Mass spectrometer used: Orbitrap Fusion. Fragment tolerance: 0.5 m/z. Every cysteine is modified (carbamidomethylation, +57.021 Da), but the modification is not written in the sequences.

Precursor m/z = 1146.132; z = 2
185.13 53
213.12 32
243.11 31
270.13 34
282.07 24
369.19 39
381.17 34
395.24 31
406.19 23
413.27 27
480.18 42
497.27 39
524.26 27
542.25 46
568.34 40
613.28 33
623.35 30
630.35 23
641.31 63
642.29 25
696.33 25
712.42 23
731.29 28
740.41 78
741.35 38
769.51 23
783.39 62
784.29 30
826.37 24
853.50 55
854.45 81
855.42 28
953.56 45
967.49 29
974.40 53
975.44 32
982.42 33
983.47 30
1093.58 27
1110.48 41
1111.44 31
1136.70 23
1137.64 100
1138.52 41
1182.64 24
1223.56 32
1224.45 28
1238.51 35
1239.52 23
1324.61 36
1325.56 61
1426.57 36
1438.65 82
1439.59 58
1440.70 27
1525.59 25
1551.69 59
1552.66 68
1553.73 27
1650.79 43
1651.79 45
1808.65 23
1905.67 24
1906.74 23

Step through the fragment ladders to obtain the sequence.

The precursor at m/z 1146.132 with charge 2+ has a neutral mass of 2290.249 Da.

Here is the y series, read from the C-terminus and starting from water plus a proton (19.018):
y2 270.13: +251.11 = a gap (could be H + N, in either order)
y3 369.19: +99.06 = V
y4 497.27: +128.08 = K/Q
y5 568.34: +71.07 = A
y6 696.33: +127.99 = K/Q
y7 783.39: +87.06 = S
y8 854.45: +71.06 = A
y9 982.42: +127.97 = K/Q
y10 1110.48: +128.06 = K/Q
y11 1223.56: +113.08 = L/I
y12 1324.61: +101.05 = T
y13 1438.65: +114.04 = N
y14 1551.69: +113.04 = L/I
y15 1650.79: +99.10 = V
Beyond the last y ion, up to the whole peptide (MH+): 640.47 = a gap (residues unknown)

b ladder, read from the N-terminal end, beginning with a proton (1.007):
b 413.27: +412.26 = a gap (residues unknown)
b 542.25: +128.98 = E
b 641.31: +99.06 = V
b 740.41: +99.10 = V
b 853.50: +113.09 = L/I
b 967.49: +113.99 = N

The steps fix <412.26>EVVLNTL(K/Q)(K/Q)AS(K/Q)A(K/Q)V<251.11>, where a mass stands for residues that they leave open. L is written for L/I.

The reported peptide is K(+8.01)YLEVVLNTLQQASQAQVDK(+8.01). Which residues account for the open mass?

K(+8.01)YL accounts for the 412.26 gap (calc. 412.257).
DK(+8.01) accounts for the 251.11 gap (calc. 251.136).
The peptide's calculated mass is 2290.250 Da.

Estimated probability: 99%
Marked peaks: y2+ at 270.13, b2-H2O+ at 282.07, y3+ at 369.19, b3-H2O+ at 395.24, b3+ at 413.27, y4+ at 497.27, b4-H2O+ at 524.26, b4+ at 542.25, y5+ at 568.34, b5-H2O+ at 623.35, b5+ at 641.31, b5+ 13C at 642.29, y6+ at 696.33, a6+ at 712.42, b6+ at 740.41, b6+ 13C at 741.35, y7+ at 783.39, y7+ 13C at 784.29, y15++ at 826.37, b7+ at 853.50, y8+ at 854.45, y8+ 13C at 855.42, b8+ at 967.49, y9+ at 982.42, y10-NH3+ at 1093.58, y10+ at 1110.48, y10+ 13C at 1111.44, y11+ at 1223.56, y11+ 13C at 1224.45, y12+ at 1324.61, y13+ at 1438.65, y13+ 13C at 1439.59, y14+ at 1551.69, y14+ 13C at 1552.66, y15+ at 1650.79, y15+ 13C at 1651.79